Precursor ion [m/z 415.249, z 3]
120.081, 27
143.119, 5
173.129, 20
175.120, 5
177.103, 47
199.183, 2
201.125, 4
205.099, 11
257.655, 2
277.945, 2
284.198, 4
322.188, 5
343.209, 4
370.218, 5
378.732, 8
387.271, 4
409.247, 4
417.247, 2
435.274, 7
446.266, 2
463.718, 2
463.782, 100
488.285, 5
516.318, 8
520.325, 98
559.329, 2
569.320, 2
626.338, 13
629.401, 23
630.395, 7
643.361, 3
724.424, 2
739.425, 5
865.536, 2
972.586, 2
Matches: {"GFLGLLGSRPAR": 0.99}
Modifications: none; Calculated mass: 1242.7197 Da; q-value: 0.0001; Neutral mass: 1242.725 Da
Ions assigned:
m/z 175.120: y1
m/z 343.209: y3
m/z 643.361: y6
m/z 322.188: y6++
m/z 378.732: y7++
m/z 435.274: y8++
m/z 463.782: y9++
m/z 520.325: y10++
m/z 205.099: b2
m/z 488.285: b5
m/z 569.320: y5-NH3
m/z 626.338: y6-NH3
m/z 739.425: y7-NH3
m/z 370.218: y7-NH3++
m/z 177.103: a2
m/z 409.247: p-H2O+++
m/z 284.198: internal LGL
m/z 120.081: immonium F

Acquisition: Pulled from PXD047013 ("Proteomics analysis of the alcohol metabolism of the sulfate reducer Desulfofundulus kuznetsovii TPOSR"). Species sampled: Desulfofundulus sp. TPOSR. Proteolysis was carried out with trypsin. Run on Orbitrap Exploris 480, fragmented with HCD.